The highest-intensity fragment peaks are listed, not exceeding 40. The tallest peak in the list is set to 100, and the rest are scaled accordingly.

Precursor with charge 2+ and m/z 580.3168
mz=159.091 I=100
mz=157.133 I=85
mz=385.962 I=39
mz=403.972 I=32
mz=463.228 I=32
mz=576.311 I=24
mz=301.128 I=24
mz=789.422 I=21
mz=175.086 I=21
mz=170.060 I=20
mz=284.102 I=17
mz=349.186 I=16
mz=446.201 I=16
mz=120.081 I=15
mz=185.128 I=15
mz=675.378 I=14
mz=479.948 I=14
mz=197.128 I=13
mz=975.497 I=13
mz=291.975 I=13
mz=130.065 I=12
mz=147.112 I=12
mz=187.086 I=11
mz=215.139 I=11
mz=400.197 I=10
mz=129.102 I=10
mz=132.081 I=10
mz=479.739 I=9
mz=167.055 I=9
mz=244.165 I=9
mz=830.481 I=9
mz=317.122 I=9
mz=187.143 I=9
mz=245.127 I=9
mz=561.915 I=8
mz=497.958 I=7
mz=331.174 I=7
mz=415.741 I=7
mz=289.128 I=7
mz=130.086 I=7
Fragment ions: 147.112 is y1, 349.186 is y2, 463.228 is y3, 576.311 is y4, 675.378 is y5, 789.422 is y6, 975.497 is y7, 185.128 is b2, 129.102 is y1-H2O, 130.086 is y1-NH3, 331.174 is y2-H2O, 446.201 is y3-NH3, 479.739 is y7-NH3++, 157.133 is a2, 289.128 is int NW[Oxidation]-CO, 301.128 is int WN, 317.122 is int NW[Oxidation], 400.197 is int WNV, 159.091 is immonium W
ID: AIWNVINW[Oxidation]K
Reliability: probable, 90%
Close rivals: -
Theoretical neutral mass: 1158.6186 Da
Error: +0.4 ppm
Explained intensity: 59%
Order not shown by the fragments: A1-I2

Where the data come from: The material is from Saccharomycopsis capsularis. Protease: trypsin. MS2 spectra: HCD, acquired on Q Exactive.